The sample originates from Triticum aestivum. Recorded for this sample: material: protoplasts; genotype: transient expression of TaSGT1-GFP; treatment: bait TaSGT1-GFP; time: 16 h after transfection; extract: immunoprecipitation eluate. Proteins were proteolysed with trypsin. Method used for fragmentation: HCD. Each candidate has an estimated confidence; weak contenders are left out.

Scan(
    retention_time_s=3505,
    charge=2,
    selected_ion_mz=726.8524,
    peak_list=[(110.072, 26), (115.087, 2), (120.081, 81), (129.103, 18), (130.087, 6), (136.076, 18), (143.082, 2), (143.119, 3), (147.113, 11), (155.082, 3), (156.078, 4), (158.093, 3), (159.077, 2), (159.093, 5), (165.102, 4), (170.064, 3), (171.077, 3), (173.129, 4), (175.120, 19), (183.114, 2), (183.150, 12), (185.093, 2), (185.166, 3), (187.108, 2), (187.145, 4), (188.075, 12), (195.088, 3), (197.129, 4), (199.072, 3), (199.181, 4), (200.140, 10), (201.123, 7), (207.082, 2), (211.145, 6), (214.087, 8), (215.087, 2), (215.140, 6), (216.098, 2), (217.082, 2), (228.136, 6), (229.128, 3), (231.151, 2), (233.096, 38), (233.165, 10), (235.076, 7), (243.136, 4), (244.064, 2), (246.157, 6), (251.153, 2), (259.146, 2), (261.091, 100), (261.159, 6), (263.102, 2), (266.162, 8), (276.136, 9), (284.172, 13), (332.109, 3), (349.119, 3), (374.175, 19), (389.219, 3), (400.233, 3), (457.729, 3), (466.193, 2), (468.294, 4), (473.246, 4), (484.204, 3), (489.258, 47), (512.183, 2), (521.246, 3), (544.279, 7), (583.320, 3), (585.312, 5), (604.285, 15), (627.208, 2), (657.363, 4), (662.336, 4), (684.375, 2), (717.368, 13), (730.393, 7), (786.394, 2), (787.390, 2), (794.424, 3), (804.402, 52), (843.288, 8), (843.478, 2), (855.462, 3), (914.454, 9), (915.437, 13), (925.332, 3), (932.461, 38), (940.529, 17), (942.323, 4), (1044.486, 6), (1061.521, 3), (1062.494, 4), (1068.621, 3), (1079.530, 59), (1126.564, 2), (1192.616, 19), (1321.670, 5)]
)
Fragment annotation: 175.120 = y1 +R | 246.157 = y2 +A | 489.258 = y4 +GW | 604.285 = y5 +D | 717.368 = y6 +L | 804.402 = y7 +S | 932.461 = y8 +Q | 1079.530 = y9 +F | 1192.616 = y10 +I | 261.091 = b2 +ME | 374.175 = b3 +I | 521.246 = b4 +F | 158.093 = y1-NH3 | 229.128 = y2-NH3 | 786.394 = y7-H2O | 914.454 = y8-H2O | 915.437 = y8-NH3 | 457.729 = y8-H2O^2 | 1061.521 = y9-H2O | 1062.494 = y9-NH3 | 233.096 = a2 | 173.129 = int. SL-CO | 183.114 = int. SL-H2O | 201.123 = int. SL | 215.140 = int. EI-CO | 216.098 = int. QS | 233.165 = int. IF-CO | 243.136 = int. EI | 261.159 = int. IF | 276.136 = int. FQ | 389.219 = int. IFQ | 120.081 = F immonium | 159.093 = W immonium
ID: MEIFQSLDGWAR [secure]
Mods: none
Calculated mass: 1451.6867 Da
Precursor mass error: +2.4 ppm
Bond coverage: 9 of 11
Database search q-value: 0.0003
Measured neutral mass: 1451.690 Da
Probably co-isolated: M[Oxidation]SNYDTDVFM[Oxidation]PLFDAIHK [z=3] - 147.113 = y1 | 235.076 = b2 | 284.172 = y2 | 349.119 = b3 | 468.294 = y4 | 512.183 = b4 | 583.320 = y5 | 627.208 = b5 | 730.393 = y6 | 843.288 = b7 | 843.478 = y7 | 940.529 = y8